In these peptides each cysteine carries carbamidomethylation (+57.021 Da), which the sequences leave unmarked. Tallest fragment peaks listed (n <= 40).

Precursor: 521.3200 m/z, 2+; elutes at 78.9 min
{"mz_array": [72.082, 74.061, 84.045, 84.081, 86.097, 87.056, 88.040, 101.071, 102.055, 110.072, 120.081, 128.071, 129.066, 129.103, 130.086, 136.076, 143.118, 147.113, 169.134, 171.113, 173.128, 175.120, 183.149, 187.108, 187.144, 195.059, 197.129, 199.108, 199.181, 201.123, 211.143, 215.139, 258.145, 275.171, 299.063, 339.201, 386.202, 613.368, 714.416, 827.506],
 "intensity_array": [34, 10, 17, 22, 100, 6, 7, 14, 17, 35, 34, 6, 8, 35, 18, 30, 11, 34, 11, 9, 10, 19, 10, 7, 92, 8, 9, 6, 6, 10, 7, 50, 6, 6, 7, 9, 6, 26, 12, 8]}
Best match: TLITPLQQK
Confidence: 99%
Alternative assignments: nothing close
Formula: C47H84N12O14; Theoretical neutral mass: 1040.6230 Da; Backbone bonds with an ion: 5 of 8; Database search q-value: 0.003; Measured neutral mass: 1040.625 Da
Assigned peaks: a1 at 74.061, Imm-Q-NH3 at 84.045, Imm-K-NH3 at 84.081, Imm-L/I at 86.097, Imm-Q at 101.071, y1-H2O at 129.103, y1-NH3 at 130.086, y1 at 147.113, int TP-CO at 171.113, int PL-CO at 183.149, a2 at 187.144, b2-H2O at 197.129, int TP at 199.108, int PL at 211.143, b2 at 215.139, y2-NH3 at 258.145, y2 at 275.171, int PLQ at 339.201, y3-NH3 at 386.202, y5 at 613.368, y6 at 714.416, y7 at 827.506

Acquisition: The study covers Caenorhabditis elegans and Homo sapiens. Proteolysis: trypsin. Fragmentation: HCD; instrument: Q Exactive HF.